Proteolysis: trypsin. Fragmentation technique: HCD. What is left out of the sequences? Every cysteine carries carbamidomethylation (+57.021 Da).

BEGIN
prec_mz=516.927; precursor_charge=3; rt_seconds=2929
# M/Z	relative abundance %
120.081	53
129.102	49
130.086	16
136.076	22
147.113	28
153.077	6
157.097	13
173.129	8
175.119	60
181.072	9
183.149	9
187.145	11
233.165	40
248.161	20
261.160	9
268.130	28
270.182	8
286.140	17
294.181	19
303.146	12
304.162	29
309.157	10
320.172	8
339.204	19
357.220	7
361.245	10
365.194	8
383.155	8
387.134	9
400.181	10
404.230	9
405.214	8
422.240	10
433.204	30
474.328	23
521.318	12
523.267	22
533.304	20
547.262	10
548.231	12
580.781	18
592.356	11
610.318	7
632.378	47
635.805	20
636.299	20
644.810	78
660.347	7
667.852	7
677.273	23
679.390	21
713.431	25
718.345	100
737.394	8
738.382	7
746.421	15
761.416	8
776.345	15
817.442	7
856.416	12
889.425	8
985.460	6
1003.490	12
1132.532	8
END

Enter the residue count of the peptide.
Its length is 12 residues.

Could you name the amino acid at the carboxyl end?
That is arginine (R).

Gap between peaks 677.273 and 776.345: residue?
Spacing 99.072 -> valine (V), residue mass 99.068.

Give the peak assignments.
175.119	y1 +R
304.162	y2 +E
433.204	y3 +E
548.231	y4 +D
677.273	y5 +E
776.345	y6 +V
889.425	y7 +L
523.267	y8 2+ +R
580.781	y9 2+ +D
644.810	y10 2+ +Q
718.345	y11 2+ +F
261.160	b2 +LF
660.347	b5 +QDR
635.805	y10-H2O 2+
636.299	y10-NH3 2+
233.165	a2
547.262	int FQDR
120.081	imm(F)

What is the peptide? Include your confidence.
LFQDRLVEDEER (prob. 99%)

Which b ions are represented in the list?
b2 and b5.

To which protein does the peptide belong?
Cytoplasmic dynein 1 heavy chain 1 (DYNC1H1, Q14204), residues 2832 to 2843.

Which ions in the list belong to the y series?
y1, y2, y3, y4, y5, y6, y7, y8, y9, y10 and y11.